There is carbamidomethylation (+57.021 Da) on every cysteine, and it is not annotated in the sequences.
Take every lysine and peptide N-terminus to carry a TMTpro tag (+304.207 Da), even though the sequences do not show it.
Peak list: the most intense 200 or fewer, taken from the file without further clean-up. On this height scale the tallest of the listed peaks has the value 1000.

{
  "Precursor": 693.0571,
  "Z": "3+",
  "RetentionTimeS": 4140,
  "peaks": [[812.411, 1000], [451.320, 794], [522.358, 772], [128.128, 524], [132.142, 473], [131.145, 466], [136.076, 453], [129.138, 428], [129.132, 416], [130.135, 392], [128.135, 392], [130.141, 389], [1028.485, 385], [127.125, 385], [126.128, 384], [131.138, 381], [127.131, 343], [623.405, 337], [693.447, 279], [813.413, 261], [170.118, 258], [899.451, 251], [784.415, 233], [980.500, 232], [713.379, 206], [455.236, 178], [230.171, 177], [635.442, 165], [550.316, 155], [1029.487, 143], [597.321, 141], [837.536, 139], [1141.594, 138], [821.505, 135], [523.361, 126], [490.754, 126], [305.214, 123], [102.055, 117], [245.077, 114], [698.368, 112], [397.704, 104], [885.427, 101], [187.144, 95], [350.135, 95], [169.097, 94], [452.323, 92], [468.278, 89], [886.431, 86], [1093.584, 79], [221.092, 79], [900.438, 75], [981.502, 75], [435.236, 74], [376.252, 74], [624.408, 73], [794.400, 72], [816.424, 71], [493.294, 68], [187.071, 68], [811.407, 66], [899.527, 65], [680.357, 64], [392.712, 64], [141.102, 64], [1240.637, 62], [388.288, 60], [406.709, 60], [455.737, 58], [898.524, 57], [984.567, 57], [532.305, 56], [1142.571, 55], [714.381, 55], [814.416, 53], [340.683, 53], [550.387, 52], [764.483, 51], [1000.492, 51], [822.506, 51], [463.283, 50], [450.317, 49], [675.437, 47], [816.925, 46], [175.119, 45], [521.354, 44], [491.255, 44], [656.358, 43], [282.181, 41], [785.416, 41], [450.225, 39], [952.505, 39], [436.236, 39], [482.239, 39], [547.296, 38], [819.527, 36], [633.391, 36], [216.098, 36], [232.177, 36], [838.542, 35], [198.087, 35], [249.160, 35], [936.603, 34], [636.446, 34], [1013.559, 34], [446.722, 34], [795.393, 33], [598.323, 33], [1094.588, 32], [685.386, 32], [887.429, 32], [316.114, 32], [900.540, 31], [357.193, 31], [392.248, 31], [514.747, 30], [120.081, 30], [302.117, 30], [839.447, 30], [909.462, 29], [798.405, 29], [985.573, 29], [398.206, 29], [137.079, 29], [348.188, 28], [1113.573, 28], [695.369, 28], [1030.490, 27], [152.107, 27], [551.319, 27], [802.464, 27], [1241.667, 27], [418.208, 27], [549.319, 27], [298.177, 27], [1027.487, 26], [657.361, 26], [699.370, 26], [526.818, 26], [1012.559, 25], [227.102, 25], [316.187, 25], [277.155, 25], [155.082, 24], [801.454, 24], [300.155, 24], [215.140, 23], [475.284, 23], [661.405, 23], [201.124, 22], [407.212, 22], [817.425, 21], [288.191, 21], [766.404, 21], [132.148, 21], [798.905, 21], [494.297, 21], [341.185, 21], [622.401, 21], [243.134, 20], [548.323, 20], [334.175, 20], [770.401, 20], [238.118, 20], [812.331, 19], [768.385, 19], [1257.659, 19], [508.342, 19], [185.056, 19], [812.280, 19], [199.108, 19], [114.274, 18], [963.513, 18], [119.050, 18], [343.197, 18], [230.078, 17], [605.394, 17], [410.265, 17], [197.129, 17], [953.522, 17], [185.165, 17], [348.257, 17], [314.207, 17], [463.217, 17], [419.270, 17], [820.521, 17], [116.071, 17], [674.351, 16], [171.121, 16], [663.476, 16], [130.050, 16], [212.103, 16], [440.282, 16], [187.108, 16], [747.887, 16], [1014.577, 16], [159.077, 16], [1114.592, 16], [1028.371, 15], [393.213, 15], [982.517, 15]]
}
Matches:
#1 YETNPALYGELAK 99%
Mods: only the fixed ones
Formula: C83[13C]14H151N17[15N]4O28
Calculated mass: 2076.1389 Da
Share of listed intensity explained: 62%
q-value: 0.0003
Precursor neutral mass: 2076.149 Da
What each peak is:
imm. E	102.055
reporter	126.128
reporter	127.125
reporter	127.131
reporter	128.128
reporter	128.135
reporter	129.132
reporter	129.138
reporter	130.135
reporter	130.141
reporter	131.138
reporter	131.145
reporter	132.142
reporter	132.148
imm. Y	136.076
imm. Y iso1	137.079
int(PA-CO)	141.102
int(GE-CO)	159.077
int(PA)	169.097
int(GE)	187.071
int(TN-H2O)	198.087
int(NP)	212.103
int(EL-CO)	215.140
int(TN)	216.098
int(YG)	221.092
int(EL)	243.134
int(LY-CO)	249.160
int(LY)	277.155
int(PAL)	282.181
int(GEL)	300.155
intact tag	305.214
int(LYG)	334.175
int(YGE)	350.135
a1	440.282
y1	451.320
y1 iso1	452.323
int(LYGE)	463.217
b1	468.278
y2	522.358
y2 iso1	523.361
b2	597.321
b2 iso1	598.323
y3	635.442
y3 iso1	636.446
b3-H2O	680.357
b3	698.368
b3 iso1	699.370
y4	764.483
a4	784.415
a4 iso1	785.416
b4-H2O	794.400
b4	812.411
b4 iso1	813.413
b4 iso2	814.416
y5	821.505
y5 iso1	822.506
b5	909.462
a6	952.505
b6	980.500
b6 iso1	981.502
y6	984.567
y6 iso1	985.573
b7	1093.584
b7 iso1	1094.588
Probable second peptide in the scan: STYNDINPGM[+15.9949]IIPYR, 3+, precursor 692.03. Ions: y1 175.119, y3 435.236, b2 493.294, y4 548.323, b3 656.358, y5 661.405, b4 770.401, b5 885.427

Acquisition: The sample derives from Arabidopsis thaliana. The sample: material: seedlings; medium: MS solid medium. Enzymatic digestion was performed using trypsin. Fragmentation: HCD; instrument: Q Exactive HF.